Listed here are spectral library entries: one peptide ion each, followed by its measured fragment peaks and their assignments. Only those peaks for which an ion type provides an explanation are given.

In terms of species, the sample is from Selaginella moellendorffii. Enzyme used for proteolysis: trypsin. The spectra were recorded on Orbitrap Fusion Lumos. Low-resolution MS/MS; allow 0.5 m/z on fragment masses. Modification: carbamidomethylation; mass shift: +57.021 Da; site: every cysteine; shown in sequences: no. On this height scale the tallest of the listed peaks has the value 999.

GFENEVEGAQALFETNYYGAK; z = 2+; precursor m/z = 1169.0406
715.57=168 y6; 816.57=436 y7; 817.72=151 y7 M+1; 915.62=336 b9-H2O;
945.57=465 y8; 1043.69=138 b10-H2O; 1061.74=195 b10; 1092.71=999 y9;
1093.67=341 y9 M+1; 1132.72=519 b11; 1205.81=590 y10; 1206.77=259 y10 M+1;
1245.85=377 b12; 1276.88=991 y11; 1392.76=444 b13; 1404.90=574 y12;
1405.87=237 y12 M+1; 1532.98=982 y14; 1534.04=580 y14 M+1; 1662.10=563 y15;
1663.10=387 y15 M+1; 1761.17=264 y16
Confidence: 0.99

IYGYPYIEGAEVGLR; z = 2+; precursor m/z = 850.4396
334.31=61 b3; 497.41=70 b4; 498.43=26 b4 M+1; 602.74=177 y11^2;
701.61=123 y7; 702.58=53 y7 M+1; 712.70=95 y13^2; 757.59=60 b6;
758.61=32 b6 M+1; 794.32=102 y14^2; 830.65=176 y8; 831.68=64 y8 M+1;
841.75=136 p-H2O^2; 870.60=42 b7; 871.57=27 b7 M+1; 943.78=28 y9;
999.74=59 b8; 1000.77=33 b8 M+1; 1127.77=40 b10; 1203.88=999 y11;
1204.87=832 y11 M+1; 1355.96=34 b12; 1424.02=70 y13
Confidence: 0.99